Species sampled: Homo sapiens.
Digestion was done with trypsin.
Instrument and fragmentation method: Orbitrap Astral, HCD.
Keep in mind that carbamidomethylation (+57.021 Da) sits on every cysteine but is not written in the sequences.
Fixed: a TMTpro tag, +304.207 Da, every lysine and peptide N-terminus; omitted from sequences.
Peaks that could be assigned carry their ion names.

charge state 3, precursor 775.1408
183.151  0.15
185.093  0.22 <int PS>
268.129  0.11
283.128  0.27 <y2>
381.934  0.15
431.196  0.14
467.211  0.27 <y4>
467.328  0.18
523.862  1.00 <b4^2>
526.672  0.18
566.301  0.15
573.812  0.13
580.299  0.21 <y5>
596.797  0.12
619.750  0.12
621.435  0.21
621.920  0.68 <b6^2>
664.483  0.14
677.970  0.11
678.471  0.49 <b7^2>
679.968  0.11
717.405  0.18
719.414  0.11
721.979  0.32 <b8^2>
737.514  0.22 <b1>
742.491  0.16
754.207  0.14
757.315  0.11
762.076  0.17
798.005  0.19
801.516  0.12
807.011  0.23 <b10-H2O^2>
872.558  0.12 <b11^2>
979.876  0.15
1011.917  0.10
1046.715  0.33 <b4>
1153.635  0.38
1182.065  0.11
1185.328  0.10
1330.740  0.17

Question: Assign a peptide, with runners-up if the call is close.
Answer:
1) KPVIPVLSSTILPSTY: 0.99

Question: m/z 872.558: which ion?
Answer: m/z 872.558 represents b11^2, namely the first 11 residues (KPVIPVLSSTI), charge 2+.